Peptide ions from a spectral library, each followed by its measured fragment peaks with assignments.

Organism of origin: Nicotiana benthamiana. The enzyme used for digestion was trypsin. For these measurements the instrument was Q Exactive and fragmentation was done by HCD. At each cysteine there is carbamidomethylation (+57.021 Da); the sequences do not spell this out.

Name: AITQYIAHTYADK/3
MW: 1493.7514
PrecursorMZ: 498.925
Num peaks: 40
157.133 100 a2+
159.091 7
175.119 19
185.128 27 b2+
185.164 12
195.075 9
197.128 20
199.180 8
201.123 9
213.159 17
230.113 42 internal-TQ
249.160 9
262.140 7 y2+
326.244 7
333.179 7 y3+
370.692 7
393.176 14 internal-TQY
496.238 9 y4+
512.255 7
541.270 13 y9++
544.253 10
557.279 20
596.295 8 y10-H2O++
596.786 11 y10-NH3++
597.286 21 y5+
625.331 6
655.821 12 y11++
670.363 19
679.320 6
734.343 14 y6+
740.374 10
747.409 13
783.450 11
784.440 8
805.381 29 y7+
811.398 18
848.423 8
849.423 8
918.464 20 y8+
1081.528 30 y9+
Assignment confidence: 99%